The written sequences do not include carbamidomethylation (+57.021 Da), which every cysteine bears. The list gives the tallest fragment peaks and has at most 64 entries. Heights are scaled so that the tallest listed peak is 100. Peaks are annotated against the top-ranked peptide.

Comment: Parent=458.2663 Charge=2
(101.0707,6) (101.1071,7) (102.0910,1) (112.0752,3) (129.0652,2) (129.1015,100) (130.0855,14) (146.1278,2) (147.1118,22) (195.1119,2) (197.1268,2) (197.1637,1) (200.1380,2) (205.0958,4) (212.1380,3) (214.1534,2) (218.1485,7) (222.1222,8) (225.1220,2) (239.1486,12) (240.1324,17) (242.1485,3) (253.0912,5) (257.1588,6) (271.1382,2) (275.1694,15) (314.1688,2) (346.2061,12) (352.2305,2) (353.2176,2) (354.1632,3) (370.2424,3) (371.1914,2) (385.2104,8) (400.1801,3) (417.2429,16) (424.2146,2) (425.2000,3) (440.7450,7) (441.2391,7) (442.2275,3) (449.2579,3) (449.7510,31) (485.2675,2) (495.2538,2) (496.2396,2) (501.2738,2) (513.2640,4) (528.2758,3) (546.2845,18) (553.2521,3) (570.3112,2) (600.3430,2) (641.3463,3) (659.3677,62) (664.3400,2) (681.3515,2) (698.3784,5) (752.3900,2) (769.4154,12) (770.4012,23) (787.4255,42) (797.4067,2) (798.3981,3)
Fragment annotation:
147.1118: y1
218.1485: y2
275.1694: y3
346.2061: y4
417.2429: y5
546.2845: y6
659.3677: y7
787.4255: y8
257.1588: b2
370.2424: b3
698.3784: b7
769.4154: b8
385.2104: b8++
129.1015: y1-H2O
130.0855: y1-NH3
200.1380: y2-H2O
528.2758: y6-H2O
770.4012: y8-NH3
239.1486: b2-H2O
240.1324: b2-NH3
352.2305: b3-H2O
353.2176: b3-NH3
681.3515: b7-NH3
752.3900: b8-NH3
101.1071: a1
449.2579: precursor-H2O++
449.7510: precursor-NH3++
129.0652: AG internal
214.1534: QL-CO internal
242.1485: QL internal
271.1382: AAGA internal
314.1688: LEA internal
371.1914: QLE internal
442.2275: QLEA internal
101.0707: Q immonium
Putative peptide: KQLEAAGAK (99%)
PTMs: none
Chemical formula: C39H70N12O13
Monoisotopic mass: 914.5185 Da
Error: -0.5 ppm

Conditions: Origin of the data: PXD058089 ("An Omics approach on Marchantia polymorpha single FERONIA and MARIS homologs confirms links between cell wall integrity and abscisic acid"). The sample is from Marchantia polymorpha. Sample details: run type: fraction series; material: thallus with rhizoids; pooled conditions: Tak-1, Tak-2, Mpfer-1, Mpmri-1; extract: strong cation exchange fractionation; fraction: SCX fraction 7. Protease: trypsin. MS instrument: Q Exactive Plus | fragmentation: HCD.